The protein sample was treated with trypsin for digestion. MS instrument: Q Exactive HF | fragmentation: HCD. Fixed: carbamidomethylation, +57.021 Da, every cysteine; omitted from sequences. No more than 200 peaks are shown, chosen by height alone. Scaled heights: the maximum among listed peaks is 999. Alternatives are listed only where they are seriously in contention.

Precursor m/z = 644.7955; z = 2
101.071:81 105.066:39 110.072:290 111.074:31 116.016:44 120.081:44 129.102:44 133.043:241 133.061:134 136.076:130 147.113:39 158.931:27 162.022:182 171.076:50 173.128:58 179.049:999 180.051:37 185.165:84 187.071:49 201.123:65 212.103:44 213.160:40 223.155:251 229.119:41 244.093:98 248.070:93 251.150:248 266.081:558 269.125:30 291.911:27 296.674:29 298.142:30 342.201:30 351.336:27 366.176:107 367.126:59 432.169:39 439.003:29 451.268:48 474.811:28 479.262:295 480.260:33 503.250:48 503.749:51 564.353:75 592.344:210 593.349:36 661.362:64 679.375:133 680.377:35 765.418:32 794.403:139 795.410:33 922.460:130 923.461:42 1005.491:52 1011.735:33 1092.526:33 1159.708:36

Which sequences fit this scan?
1. HIDLLSDQTSC (0.99)

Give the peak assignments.
y1	179.049
y2	266.081
b4	479.262
imm H	110.072
a2	223.155
b2	251.150
imm C(cam)	133.043
b5	592.344
b7	794.403
b6	679.375
b8	922.460
b3	366.176
internal DQ	244.093
y2-H2O	248.070
imm Q	101.071
a5	564.353
internal LS	201.123
b6-H2O	661.362
y3	367.126
internal LS-CO	173.128
b9-H2O	1005.491
b9-NH3^2+	503.749
b9-H2O^2+	503.250
a4	451.268
b8 M+1	923.461
internal ID	229.119
internal SDQT	432.169
y1 M+1	180.051
b5 M+1	593.349
b6 M+1	680.377
b7 M+1	795.410
b10-H2O	1092.526
imm H M+1	111.074
internal IDL	342.201
b5^2+	296.674

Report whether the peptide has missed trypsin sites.
Missed cleavages: none.

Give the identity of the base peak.
The ion y1 accounts for m/z 179.049: the last residue (C), charge 1+.

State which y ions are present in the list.
y1, y2 and y3.